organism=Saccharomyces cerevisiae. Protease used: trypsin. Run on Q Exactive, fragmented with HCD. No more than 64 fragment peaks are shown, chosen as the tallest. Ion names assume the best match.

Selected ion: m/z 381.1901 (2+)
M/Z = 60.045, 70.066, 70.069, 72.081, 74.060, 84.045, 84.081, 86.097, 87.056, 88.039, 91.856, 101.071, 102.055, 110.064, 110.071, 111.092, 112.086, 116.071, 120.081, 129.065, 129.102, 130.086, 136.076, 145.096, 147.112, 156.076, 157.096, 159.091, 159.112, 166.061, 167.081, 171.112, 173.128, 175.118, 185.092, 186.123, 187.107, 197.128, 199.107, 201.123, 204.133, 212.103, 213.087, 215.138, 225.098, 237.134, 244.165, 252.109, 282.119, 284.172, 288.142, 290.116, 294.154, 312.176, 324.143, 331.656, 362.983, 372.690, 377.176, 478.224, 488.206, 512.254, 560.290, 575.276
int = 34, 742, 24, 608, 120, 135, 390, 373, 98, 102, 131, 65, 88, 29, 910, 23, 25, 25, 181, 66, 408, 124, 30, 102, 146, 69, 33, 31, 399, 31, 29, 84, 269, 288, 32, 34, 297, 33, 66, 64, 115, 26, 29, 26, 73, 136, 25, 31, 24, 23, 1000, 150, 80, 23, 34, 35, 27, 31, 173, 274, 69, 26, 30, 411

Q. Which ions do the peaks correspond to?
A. {"y(1)": 175.12, "y(3)": 377.18, "y(4)": 478.22, "y(5)": 575.28, "y(5) 2+": 288.14, "y(6) 2+": 331.66, "b(2)": 187.11, "a(2)": 159.11, "SP-CO internal": 157.10, "SP-H2O internal": 167.08, "PT-CO internal": 171.11, "SP internal": 185.09, "PT internal": 199.11, "Imm-S": 60.05, "Imm-P": 70.07, "Imm-V": 72.08, "Imm-T": 74.06, "Imm-D": 88.04, "Imm-R-NH3": 112.09}

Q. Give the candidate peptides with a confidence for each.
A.
1. VSPTSDR | 90%

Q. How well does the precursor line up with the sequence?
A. The m/z should be 381.1930 in theory, so the error is -7.7 ppm.

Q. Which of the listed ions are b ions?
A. b2.

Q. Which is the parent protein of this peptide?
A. Aconitate hydratase, mitochondrial (ACO1, P19414), residues 555 to 561.